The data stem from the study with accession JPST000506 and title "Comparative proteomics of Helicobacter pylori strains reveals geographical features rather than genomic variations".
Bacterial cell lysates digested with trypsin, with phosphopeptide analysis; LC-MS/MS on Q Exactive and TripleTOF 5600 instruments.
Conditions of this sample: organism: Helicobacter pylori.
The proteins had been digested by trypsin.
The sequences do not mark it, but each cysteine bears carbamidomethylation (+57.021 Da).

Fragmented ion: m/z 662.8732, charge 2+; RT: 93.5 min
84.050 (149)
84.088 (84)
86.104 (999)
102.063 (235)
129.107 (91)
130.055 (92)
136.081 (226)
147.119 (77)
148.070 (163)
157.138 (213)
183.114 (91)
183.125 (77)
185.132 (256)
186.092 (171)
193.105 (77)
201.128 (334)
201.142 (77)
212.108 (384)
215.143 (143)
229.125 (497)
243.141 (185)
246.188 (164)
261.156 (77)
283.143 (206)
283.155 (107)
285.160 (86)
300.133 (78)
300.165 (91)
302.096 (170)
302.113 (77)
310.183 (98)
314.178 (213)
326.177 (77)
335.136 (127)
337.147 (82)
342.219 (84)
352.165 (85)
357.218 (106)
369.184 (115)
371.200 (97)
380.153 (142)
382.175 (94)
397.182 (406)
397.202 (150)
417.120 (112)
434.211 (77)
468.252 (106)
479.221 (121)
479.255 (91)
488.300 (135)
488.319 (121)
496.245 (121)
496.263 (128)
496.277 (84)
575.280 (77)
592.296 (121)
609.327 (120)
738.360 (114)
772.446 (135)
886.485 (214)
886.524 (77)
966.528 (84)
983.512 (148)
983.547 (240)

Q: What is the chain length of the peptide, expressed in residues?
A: It contains 12 residues.

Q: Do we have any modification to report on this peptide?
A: None.

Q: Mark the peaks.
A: 246.188 is y2 +VK, 488.300 is y4 +LE, 772.446 is y7 +ANV, 886.485 is y8 +N, 983.547 is y9 +P, 229.125 is b2 +ID, 738.360 is b7, 357.218 is y3-H2O, 342.219 is y6-H2O^2+, 966.528 is y9-NH3, 201.128 is a2, 397.182 is internal PNAN, 496.245 is internal PNANV, 609.327 is internal PNANVL

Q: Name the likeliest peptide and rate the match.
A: IDLPNANVLEVK
Conf.: very high, 99%

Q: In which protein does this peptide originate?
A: Elongation factor 4 (lepA, O25122, Helicobacter pylori), residues 138 to 149.